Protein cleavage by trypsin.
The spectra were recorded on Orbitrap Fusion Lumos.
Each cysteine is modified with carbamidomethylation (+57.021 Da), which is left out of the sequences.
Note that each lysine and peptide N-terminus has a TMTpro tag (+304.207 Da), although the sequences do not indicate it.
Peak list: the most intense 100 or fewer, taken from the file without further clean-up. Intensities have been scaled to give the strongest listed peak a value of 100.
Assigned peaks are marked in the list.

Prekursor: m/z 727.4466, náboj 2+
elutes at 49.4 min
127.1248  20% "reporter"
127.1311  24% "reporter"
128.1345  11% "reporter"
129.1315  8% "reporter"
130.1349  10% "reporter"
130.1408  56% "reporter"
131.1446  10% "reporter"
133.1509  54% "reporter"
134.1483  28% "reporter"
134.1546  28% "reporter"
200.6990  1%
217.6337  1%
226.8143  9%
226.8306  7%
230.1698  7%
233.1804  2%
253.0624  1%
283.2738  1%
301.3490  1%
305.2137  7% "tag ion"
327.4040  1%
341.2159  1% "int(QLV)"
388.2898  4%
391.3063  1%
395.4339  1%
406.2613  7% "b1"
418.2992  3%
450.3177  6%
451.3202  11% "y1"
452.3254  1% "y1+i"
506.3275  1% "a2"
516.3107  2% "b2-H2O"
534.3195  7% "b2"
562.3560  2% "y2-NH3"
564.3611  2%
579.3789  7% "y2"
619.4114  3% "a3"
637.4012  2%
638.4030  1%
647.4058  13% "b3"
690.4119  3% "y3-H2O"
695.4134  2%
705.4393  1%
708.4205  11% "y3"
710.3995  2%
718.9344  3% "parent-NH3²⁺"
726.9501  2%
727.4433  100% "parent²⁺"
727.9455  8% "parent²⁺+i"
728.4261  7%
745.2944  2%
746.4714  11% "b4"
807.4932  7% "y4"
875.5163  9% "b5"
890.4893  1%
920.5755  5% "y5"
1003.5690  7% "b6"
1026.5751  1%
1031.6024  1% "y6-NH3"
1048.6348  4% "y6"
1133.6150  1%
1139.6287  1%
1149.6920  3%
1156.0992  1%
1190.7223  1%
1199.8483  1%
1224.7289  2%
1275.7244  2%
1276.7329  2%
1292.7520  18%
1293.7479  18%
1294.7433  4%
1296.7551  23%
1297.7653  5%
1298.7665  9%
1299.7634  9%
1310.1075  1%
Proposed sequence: TQLVEQK
Match confidence: 99%
Formula: C52[13C]14H114N12[15N]4O19
Calculated mass: 1452.8797 Da
Share of listed intensity explained: 73%
Bond coverage: 6 of 6
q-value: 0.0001
Order not fixed by the main ion series: none